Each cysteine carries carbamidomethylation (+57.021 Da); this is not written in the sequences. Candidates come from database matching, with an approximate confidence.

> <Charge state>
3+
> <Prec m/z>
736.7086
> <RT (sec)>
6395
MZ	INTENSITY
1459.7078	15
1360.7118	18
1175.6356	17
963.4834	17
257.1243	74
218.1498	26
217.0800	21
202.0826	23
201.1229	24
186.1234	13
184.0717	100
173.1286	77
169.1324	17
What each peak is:
* 184.0717 = b3-H2O+
* 218.1498 = y2+
* 201.1229 = y2-NH3+
* 202.0826 = b3+
* 217.0800 = int TD
* 1360.7118 = y12+
* 1175.6356 = y10+
* 963.4834 = y8+
Candidates:
  GSGMTVTDVNALVNRFEQAAK (0.90)
PTMs: none
Precursor mass error: +1.6 ppm
Matched intensity: 56%
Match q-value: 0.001
Observed mass: 2207.104 Da

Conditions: Species sampled: Microbacterium sp. LEw-1055. Sample details: strain: Viu22. The protein sample was treated with trypsin for digestion. Which instrument? Q Exactive HF.